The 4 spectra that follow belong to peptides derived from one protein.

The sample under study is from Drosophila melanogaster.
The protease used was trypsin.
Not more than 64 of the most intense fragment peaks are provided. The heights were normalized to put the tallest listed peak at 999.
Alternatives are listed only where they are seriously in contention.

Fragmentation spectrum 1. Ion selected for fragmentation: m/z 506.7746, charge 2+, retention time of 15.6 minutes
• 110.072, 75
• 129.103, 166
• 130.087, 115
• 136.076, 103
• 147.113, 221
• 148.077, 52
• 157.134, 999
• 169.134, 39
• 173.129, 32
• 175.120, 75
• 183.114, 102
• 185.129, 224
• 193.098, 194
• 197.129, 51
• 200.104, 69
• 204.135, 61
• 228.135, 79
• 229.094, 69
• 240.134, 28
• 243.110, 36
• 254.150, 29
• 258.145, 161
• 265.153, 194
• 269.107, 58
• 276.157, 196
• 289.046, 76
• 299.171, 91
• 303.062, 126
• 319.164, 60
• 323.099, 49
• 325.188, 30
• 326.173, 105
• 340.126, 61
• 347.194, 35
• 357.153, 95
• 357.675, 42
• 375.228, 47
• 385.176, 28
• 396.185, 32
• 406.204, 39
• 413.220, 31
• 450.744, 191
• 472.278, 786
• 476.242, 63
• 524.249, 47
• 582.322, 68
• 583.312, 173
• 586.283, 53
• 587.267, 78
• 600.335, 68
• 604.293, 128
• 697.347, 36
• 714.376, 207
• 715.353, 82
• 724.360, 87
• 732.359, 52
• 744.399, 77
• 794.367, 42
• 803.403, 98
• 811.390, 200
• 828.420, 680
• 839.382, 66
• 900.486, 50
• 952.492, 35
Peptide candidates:
- ALNNQPVEK, very strong, 99%
What each peak is: [(129.103, "y1-H2O"), (130.087, "y1-NH3"), (147.113, "y1"), (157.134, "a2"), (169.134, "internal-PV-CO"), (185.129, "b2"), (197.129, "internal-PV"), (228.135, "internal-LN"), (229.094, "internal-NN"), (243.110, "internal-NQ"), (258.145, "y2-H2O"), (276.157, "y2"), (299.171, "b3"), (325.188, "internal-QPV"), (326.173, "internal-PVE"), (357.153, "internal-NNQ"), (375.228, "y3"), (396.185, "b4-NH3"), (406.204, "y7-NH3++"), (413.220, "b4"), (472.278, "y4"), (524.249, "b5-NH3"), (582.322, "y5-H2O"), (583.312, "y5-NH3"), (600.335, "y5"), (697.347, "y6-NH3"), (714.376, "y6"), (811.390, "y7-NH3"), (828.420, "y7")]

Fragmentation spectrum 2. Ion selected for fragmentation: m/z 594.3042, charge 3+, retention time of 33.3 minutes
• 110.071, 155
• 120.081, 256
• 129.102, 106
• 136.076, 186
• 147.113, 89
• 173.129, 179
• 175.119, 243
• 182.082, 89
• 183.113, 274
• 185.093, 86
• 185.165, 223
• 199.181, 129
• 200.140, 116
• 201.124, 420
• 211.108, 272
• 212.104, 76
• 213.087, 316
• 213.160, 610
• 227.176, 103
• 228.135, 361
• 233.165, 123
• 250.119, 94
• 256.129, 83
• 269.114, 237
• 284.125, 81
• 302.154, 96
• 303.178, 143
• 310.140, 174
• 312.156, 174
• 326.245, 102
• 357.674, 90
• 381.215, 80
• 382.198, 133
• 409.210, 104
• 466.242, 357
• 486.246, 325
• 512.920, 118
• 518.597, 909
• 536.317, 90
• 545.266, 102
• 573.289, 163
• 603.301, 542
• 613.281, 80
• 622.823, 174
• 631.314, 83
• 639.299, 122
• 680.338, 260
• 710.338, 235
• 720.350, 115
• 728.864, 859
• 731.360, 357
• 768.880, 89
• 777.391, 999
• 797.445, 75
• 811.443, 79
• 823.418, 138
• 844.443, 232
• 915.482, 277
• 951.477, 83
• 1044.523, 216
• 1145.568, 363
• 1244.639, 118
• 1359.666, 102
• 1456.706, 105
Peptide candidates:
- LNPPDVTEALQHYQR, very strong, 99%
What each peak is: [(110.071, "Imm-H"), (136.076, "Imm-Y"), (173.129, "internal-VT-CO"), (175.119, "y1"), (183.113, "internal-VT-H2O"), (185.093, "internal-PD-CO"), (200.140, "a2"), (201.124, "internal-VT"), (211.108, "b2-NH3"), (212.104, "internal-NP"), (213.087, "internal-PD"), (228.135, "b2"), (302.154, "y4++"), (303.178, "y2"), (310.140, "internal-PPD"), (312.156, "internal-PDV"), (357.674, "y5-NH3++"), (409.210, "internal-PPDV"), (466.242, "y3"), (486.246, "y12+++"), (518.597, "y13+++"), (573.289, "y9++"), (603.301, "y4"), (613.281, "internal-PDVTEA"), (622.823, "y10++"), (639.299, "internal-PPDVTE"), (680.338, "y11++"), (720.350, "b7-NH3"), (728.864, "y12++"), (731.360, "y5"), (768.880, "y13-NH3++"), (777.391, "y13++"), (844.443, "y6"), (915.482, "y7"), (1044.523, "y8"), (1145.568, "y9"), (1244.639, "y10"), (1359.666, "y11"), (1456.706, "y12")]

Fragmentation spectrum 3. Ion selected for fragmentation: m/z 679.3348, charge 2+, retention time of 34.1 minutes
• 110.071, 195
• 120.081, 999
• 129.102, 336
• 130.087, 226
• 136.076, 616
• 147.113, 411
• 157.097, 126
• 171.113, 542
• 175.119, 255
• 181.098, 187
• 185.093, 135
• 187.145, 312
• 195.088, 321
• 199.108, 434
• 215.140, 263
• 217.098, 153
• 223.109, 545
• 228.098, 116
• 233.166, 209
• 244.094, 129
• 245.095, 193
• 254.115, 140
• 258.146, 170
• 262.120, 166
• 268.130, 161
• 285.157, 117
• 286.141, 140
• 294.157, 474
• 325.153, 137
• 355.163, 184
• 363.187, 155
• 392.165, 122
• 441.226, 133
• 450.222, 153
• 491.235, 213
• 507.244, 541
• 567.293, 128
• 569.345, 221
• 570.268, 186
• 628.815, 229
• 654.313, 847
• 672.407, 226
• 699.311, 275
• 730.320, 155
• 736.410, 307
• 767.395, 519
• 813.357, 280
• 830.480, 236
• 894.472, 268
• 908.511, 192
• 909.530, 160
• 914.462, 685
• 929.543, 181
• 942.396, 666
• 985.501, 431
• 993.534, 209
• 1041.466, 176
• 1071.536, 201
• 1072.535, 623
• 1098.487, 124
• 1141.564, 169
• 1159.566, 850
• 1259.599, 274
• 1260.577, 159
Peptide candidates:
- TPSSAFIFGSTDK, very strong, 99%
What each peak is: [(120.081, "Imm-F"), (129.102, "y1-H2O"), (130.087, "y1-NH3"), (147.113, "y1"), (157.097, "internal-PS-CO"), (171.113, "a2"), (181.098, "b2-H2O"), (185.093, "internal-PS"), (199.108, "b2"), (258.146, "a3"), (268.130, "b3-H2O"), (286.141, "b3"), (355.163, "b4-H2O"), (363.187, "y3"), (450.222, "y4"), (507.244, "y5"), (628.815, "y12++"), (654.313, "y6"), (767.395, "y7"), (914.462, "y8"), (985.501, "y9"), (1072.535, "y10"), (1141.564, "y11-H2O"), (1159.566, "y11")]
Further peaks fit a co-eluting peptide: GHVFEENQVVGTPM(ox)FVVK/3 at m/z 678.34, with b2 195.088, b3 294.157, b4 441.226, b5 570.268, b6 699.311, y6 736.410, b7 813.357

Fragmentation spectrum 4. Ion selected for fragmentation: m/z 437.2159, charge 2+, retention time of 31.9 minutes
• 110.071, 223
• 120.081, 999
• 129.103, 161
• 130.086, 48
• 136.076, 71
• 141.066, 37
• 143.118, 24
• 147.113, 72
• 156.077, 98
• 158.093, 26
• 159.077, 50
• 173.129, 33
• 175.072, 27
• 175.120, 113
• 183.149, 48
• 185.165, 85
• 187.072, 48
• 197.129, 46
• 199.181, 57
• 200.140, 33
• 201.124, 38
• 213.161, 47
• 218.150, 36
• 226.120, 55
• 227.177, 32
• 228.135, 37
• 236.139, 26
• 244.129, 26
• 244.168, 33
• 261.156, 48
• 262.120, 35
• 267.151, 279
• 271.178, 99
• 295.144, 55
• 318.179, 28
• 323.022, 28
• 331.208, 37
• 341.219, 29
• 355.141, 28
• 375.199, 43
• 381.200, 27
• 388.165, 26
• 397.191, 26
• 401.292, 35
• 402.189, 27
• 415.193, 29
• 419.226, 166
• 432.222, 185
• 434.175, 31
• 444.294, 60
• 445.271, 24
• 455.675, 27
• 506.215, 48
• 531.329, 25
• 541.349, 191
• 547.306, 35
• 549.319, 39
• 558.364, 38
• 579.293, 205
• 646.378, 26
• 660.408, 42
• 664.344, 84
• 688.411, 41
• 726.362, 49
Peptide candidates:
- FFFGGGNK, very strong, 99%
What each peak is: [(120.081, "Imm-F"), (129.103, "y1-H2O"), (130.086, "y1-NH3"), (147.113, "y1"), (244.129, "y2-NH3"), (261.156, "y2"), (262.120, "internal-FGG"), (267.151, "a2"), (295.144, "b2"), (318.179, "y3"), (375.199, "y4"), (415.193, "y5-NH3"), (432.222, "y5"), (579.293, "y6"), (726.362, "y7")]

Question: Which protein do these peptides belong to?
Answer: E3 SUMO-protein ligase RanBP2 (Nup358, A0A0B4K7J2).